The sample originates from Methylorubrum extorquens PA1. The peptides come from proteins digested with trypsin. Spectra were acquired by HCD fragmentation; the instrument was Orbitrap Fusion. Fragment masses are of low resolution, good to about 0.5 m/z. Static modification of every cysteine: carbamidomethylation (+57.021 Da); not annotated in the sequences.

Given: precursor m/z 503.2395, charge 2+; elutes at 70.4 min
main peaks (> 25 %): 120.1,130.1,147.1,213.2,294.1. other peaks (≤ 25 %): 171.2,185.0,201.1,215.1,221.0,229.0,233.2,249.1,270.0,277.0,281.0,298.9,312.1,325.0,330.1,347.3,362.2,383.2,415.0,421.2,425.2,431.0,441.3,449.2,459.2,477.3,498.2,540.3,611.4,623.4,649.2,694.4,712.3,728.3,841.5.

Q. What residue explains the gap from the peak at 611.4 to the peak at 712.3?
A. The spacing comes out at 100.9. That corresponds to threonine (T), residue mass 101.0.

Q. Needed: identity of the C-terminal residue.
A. Q (glutamine).

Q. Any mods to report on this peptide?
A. None to report.

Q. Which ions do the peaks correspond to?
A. 147.1: y1, 294.1: y2, 623.4: y5, 171.2: b2, 383.2: b4, 611.4: b6, 712.3: b7, 130.1: y1-NH3, 277.0: y2-NH3, 694.4: b7-H2O, 841.5: b8-H2O, 120.1: imm. F

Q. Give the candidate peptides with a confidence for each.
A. IGPDPMTFQ (very strong)

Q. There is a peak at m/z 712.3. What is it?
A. Ion: b7. m/z: 712.3. Corresponds to the first 7 residues (IGPDPMT), charge 1+.